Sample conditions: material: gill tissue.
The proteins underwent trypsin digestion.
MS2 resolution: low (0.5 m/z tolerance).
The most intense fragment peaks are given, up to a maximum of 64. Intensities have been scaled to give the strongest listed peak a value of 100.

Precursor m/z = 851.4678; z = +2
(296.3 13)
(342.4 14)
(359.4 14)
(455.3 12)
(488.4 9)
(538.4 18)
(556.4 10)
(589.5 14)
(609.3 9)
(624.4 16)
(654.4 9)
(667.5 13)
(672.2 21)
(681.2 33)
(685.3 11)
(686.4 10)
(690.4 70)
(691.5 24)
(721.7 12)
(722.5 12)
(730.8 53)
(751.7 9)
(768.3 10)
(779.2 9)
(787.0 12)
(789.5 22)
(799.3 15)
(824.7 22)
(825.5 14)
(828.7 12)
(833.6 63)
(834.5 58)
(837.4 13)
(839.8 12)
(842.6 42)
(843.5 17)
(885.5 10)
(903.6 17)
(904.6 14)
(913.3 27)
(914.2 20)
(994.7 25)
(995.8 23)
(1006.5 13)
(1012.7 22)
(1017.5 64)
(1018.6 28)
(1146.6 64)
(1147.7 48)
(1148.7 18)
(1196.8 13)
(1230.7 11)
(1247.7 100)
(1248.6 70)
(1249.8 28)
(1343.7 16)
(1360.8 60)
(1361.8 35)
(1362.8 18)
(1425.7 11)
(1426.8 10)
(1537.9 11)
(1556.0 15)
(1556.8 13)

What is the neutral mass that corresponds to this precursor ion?
The m/z less the proton mass (1.00728), all multiplied by 2, is 1700.921 Da.

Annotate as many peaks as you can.
y3 at 359.4, b4 at 455.3, y4 at 488.4, b5-H2O at 538.4, b5 at 556.4, y5 at 589.5, y11^2 at 624.4, y12^2 at 681.2, b6 at 685.3, y6 at 690.4, y6 iso1 at 691.5, y13^2 at 730.8, y14^2 at 787.0, y7 at 789.5, b7 at 799.3, p-H2O^2 at 842.6, y8-H2O or a8 at 885.5, y8 at 903.6, b9 at 1012.7, y9 at 1017.5, y9 iso1 at 1018.6, y10 at 1146.6, y10 iso1 at 1147.7, y11-NH3 at 1230.7, y11 at 1247.7, y11 iso1 at 1248.6, b12 at 1343.7, y12 at 1360.8, y12 iso1 at 1361.8, b13-NH3 at 1425.7, b13-NH3 iso1 at 1426.8, b14-H2O at 1537.9, b14 or y14-NH3 at 1556.0

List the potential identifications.
ELVLTENNVTTEVLK (near certain, 99%)

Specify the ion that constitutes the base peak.
m/z 1247.7 is identified as y11, representing the last 11 residues (TENNVTTEVLK), charge 1+.